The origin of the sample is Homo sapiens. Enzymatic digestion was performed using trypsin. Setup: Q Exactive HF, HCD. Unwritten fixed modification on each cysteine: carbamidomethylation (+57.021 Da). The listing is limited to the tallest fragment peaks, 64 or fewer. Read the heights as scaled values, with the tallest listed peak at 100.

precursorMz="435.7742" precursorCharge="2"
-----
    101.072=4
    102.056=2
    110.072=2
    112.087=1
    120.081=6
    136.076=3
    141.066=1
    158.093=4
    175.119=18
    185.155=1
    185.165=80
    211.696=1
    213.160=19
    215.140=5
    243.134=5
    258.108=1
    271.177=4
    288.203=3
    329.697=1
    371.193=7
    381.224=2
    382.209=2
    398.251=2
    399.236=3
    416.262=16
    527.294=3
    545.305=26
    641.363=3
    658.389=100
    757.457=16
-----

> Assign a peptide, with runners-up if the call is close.
LVLEQLR
Estimated probability: 99%

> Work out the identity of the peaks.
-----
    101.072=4 imm(Q)
    102.056=2 imm(E)
    110.072=2 n/a
    112.087=1 imm(R-NH3)
    120.081=6 n/a
    136.076=3 n/a
    141.066=1 n/a
    158.093=4 y1-NH3
    175.119=18 y1
    185.155=1 n/a
    185.165=80 a2
    211.696=1 n/a
    213.160=19 b2
    215.140=5 LE-CO internal
    243.134=5 LE internal
    258.108=1 EQ internal
    271.177=4 y2-NH3
    288.203=3 y2
    329.697=1 y5++
    371.193=7 LEQ internal
    381.224=2 n/a
    382.209=2 n/a
    398.251=2 y3-H2O
    399.236=3 y3-NH3
    416.262=16 y3
    527.294=3 y4-H2O
    545.305=26 y4
    641.363=3 y5-NH3
    658.389=100 y5
    757.457=16 y6
-----

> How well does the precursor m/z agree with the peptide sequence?
That is an error of +0.5 ppm, since the calculated m/z is 435.7740.

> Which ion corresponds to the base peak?
m/z 658.389 is due to y5, that is, the last 5 residues (LEQLR), charge 1+.

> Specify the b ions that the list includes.
b2.